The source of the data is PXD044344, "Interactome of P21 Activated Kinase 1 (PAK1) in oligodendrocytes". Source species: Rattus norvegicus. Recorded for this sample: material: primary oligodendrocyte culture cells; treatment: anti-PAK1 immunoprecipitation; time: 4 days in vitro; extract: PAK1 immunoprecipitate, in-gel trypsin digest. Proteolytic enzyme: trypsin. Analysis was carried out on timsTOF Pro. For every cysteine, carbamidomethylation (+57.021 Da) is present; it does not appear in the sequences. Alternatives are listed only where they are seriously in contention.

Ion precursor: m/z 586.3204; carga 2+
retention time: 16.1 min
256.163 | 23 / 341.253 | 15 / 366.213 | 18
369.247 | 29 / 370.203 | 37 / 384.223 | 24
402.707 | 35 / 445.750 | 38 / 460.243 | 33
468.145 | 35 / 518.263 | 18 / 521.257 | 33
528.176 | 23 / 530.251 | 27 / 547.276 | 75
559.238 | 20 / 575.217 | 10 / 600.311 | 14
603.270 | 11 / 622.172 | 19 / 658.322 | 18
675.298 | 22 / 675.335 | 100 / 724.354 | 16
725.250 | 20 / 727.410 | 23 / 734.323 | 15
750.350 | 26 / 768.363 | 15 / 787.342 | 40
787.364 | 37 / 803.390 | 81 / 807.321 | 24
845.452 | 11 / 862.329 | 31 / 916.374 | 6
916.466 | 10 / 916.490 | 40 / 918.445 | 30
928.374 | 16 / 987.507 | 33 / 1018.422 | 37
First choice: LAAIQQSGVER [confident, 99%]
Modifications: none
Chemical formula: C49H86N16O17
Precursor mass error: -8.0 ppm
Cleavages seen: 6 of 10
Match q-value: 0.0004
Stretches of unproven order: L1-A2, G8-R11
Fragment ions: 256.163 -> b3 | 341.253 -> a4 | 369.247 -> b4 | 370.203 -> int(IQQ) | 460.243 -> y4 | 521.257 -> y10-NH3^2+ | 530.251 -> y5-NH3 | 547.276 -> y5 | 675.335 -> y6 | 803.390 -> y7 | 916.466 -> y8 | 987.507 -> y9